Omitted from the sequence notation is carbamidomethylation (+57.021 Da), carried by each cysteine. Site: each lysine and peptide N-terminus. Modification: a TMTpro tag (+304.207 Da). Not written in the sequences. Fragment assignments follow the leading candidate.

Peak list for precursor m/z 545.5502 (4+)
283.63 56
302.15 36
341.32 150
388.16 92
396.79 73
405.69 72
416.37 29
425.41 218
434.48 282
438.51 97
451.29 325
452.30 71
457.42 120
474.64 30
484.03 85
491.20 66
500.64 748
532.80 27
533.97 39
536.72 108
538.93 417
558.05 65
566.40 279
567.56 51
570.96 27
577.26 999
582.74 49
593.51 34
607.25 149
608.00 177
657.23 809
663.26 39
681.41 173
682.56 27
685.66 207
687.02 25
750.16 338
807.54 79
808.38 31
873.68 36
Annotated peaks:
* 451.29 = y1
* 566.40 = y2
* 681.41 = y3
* 341.32 = y3^2
* 558.05 = b7^2
* 657.23 = b9^2
* 438.51 = b9^3
* 685.66 = b10^2
* 457.42 = b10^3
* 750.16 = b11^2
* 500.64 = b11^3
* 807.54 = b12^2
* 538.93 = b12^3
* 577.26 = b13^3
* 607.25 = b8^2 or y8^2
* 452.30 = y1 M+1
* 567.56 = y2 M+1
* 682.56 = y3 M+1
Possible peptides: {"AHGHFLFVVGEDDK": "99%"}
Modified residues: only the fixed ones | Molecular formula: C88[13C]14H153N21[15N]4O27 | Monoisotopic mass: 2178.1719 Da | Precursor mass error: -0.1 ppm | Share of listed intensity explained: 76% | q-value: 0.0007

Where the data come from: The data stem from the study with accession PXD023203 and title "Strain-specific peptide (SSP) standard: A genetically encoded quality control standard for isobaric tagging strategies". This sample is of Mus musculus origin. Mouse liver proteins digested with trypsin, peptides labelled with TMTpro 16-plex, pooled 1:1 across channels, C18 SPE; Orbitrap Eclipse LC-MS with hrMS2, SPS-MS3 or RTS-MS3 acquisition, with or without FAIMS. Digestion of the proteins employed trypsin. MS2 spectra: CID, acquired on Orbitrap Eclipse. Fragments were measured at unit resolution, so match them within 0.5 m/z.